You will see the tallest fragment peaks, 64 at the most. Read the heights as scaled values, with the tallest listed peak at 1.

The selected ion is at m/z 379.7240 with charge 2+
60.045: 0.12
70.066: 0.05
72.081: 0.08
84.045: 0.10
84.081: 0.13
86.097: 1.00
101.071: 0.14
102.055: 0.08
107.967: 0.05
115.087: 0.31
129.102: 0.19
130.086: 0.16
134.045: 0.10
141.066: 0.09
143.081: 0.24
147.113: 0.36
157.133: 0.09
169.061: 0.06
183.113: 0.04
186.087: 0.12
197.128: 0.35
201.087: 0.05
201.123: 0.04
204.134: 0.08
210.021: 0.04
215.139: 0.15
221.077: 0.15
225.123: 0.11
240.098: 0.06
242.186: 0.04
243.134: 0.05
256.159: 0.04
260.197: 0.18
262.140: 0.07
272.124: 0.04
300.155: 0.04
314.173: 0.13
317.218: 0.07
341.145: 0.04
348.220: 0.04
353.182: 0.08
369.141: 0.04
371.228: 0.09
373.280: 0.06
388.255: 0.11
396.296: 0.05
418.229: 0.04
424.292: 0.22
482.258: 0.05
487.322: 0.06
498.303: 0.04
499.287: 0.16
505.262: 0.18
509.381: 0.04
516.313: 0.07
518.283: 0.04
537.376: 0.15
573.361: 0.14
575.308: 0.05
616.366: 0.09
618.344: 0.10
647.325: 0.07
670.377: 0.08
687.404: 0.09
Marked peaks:
- y1 +K, 147.113
- y2 +G, 204.134
- y3 +L, 317.218
- y4 +A, 388.255
- y5 +V, 487.322
- y6 +E, 616.366
- y7 +A, 687.404
- b2 +AA, 143.081
- b3 +E, 272.124
- y1-H2O, 129.102
- y1-NH3, 130.086
- y4-NH3, 371.228
- y7-NH3, 670.377
- b4-H2O, 353.182
- a2, 115.087
- internal AEV, 300.155
- imm. V, 72.081
- imm. E-H2O, 84.045
- imm. K-NH3, 84.081
- imm. L/I, 86.097
- imm. E, 102.055
Peptide matches:
- AAEVALGK (almost certain, 99%)
Modifications: none | Precursor mass error: +0.1 ppm | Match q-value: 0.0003 | Protein: Thiamine thiazole synthase (thi4, A0A060HED3) | Order not fixed by the main ion series: none

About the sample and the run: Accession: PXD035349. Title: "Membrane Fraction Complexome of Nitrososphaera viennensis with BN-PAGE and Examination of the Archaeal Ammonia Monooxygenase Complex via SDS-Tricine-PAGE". Species: Nitrososphaera viennensis EN76. The sample: strain: EN76; material: membrane fraction; medium: freshwater medium with ammonium chloride and pyruvate; setting: continuous bioreactor culture; extract: n-dodecyl-beta-D-maltoside solubilised membrane proteins, gel bands. Protease: trypsin. Mass spectrometer: Q Exactive HF. Peaks come from MaxQuant's processed lists, in which most multiply charged fragments are given as 1+.